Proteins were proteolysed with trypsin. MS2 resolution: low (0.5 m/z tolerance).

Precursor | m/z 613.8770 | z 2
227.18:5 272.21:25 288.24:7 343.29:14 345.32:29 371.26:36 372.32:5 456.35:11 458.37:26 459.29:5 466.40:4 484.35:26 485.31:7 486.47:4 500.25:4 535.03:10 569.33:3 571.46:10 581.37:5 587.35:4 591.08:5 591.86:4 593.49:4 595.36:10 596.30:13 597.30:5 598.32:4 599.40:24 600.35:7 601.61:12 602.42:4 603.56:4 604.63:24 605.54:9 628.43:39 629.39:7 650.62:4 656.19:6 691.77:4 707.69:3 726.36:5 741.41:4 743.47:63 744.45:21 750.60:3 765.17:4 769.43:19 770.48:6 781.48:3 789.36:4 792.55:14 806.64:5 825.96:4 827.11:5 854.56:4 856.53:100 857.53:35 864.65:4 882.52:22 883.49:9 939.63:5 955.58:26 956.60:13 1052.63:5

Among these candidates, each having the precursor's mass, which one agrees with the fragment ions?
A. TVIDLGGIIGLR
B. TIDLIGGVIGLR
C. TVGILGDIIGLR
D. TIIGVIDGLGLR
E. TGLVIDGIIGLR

Answer: E

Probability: 99%
What each peak is: {"y8+": 856.53, "y7+": 743.47, "y6+": 628.43, "b4+": 371.26, "y8+ M+1": 857.53, "y3+": 345.32, "y9+": 955.58, "y4+": 458.37, "b5+": 484.35, "b3+": 272.21, "b6+": 599.40, "b9+": 882.52, "y7+ M+1": 744.45, "b8+": 769.43, "a4+": 343.29, "y9+ M+1": 956.60, "a5+": 456.35, "y10++": 535.03, "y5+": 571.46, "b9+ M+1": 883.49, "y6+ M+1": 629.39, "b6+ M+1": 600.35, "y2+": 288.24, "b5+ M+1": 485.31, "b8+ M+1": 770.48, "b10+": 939.63, "y4+ M+1": 459.29, "b11+": 1052.63, "b6-H2O+": 581.37, "y7-NH3+": 726.36, "b5-H2O+": 466.40, "b9-H2O+": 864.65, "a9+": 854.56}